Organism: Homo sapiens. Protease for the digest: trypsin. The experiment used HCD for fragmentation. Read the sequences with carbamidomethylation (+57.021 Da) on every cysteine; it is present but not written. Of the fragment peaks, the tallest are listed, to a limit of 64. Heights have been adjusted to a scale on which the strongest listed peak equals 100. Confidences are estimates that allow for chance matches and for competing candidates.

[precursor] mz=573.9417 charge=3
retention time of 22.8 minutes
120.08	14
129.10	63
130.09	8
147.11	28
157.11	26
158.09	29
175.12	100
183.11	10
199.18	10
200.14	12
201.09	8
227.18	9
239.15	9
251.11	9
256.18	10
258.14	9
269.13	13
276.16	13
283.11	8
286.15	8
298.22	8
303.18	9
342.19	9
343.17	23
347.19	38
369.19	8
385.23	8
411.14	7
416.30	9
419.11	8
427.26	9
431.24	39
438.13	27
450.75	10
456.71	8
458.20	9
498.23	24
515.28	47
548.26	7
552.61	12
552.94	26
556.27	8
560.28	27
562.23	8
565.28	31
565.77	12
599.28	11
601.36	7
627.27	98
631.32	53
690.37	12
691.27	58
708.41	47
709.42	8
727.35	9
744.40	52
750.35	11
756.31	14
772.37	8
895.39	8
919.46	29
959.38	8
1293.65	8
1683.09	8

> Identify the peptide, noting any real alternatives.
RM(+15.99)EEEERLAEQQR
Probability: 0.99

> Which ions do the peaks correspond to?
175.12: y1
303.18: y2
431.24: y3
560.28: y4
631.32: y5
744.40: y6
450.75: y7²⁺
515.28: y8²⁺
562.23: b4
691.27: b5
157.11: y1-H2O
158.09: y1-NH3
286.15: y2-NH3
369.19: b3-CH4SO
498.23: b4-CH4SO
627.27: b5-CH4SO
756.31: b6-CH4SO
959.38: b7-NH3
552.61: precursor-CH4SO³⁺

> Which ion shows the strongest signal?
m/z 175.12 = y1; the last residue (R), charge 1+.

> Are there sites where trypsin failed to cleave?
Number missed: 2, directly after R1 and R7.

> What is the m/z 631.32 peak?
The peak at m/z 631.32 is the ion y5, which here means the last 5 residues (AEQQR), charge 1+.